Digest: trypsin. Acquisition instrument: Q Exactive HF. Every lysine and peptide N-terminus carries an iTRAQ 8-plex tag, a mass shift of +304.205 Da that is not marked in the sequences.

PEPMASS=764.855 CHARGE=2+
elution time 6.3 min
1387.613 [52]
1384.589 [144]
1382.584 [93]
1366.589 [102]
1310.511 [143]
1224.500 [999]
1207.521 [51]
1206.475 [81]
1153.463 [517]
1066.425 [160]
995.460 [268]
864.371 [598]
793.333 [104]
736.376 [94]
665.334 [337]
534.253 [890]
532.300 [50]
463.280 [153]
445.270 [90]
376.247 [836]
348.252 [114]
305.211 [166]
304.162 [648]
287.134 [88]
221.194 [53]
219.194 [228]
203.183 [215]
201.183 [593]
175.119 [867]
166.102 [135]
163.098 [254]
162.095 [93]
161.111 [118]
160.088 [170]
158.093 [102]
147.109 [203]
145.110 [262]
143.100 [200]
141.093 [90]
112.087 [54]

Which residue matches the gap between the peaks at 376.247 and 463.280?
The observed gap, 87.033, agrees with the residue mass of serine (S), 87.032.

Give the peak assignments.
  534.253 y4
  175.119 y1
  376.247 b1
  304.162 y2
  864.371 y8
  1153.463 y11
  995.460 b8
  305.211 cleaved tag
  1066.425 y10
  463.280 b2
  348.252 a1
  793.333 y7
  158.093 y1-NH3
  736.376 b5
  445.270 b2-H2O
  287.134 y2-NH3
  112.087 imm R-NH3
  532.300 b3-H2O

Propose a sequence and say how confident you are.
- ASSDASGDTEER	very strong

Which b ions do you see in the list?
b1, b2, b5 and b8.

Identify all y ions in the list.
y1, y2, y4, y7, y8, y10 and y11.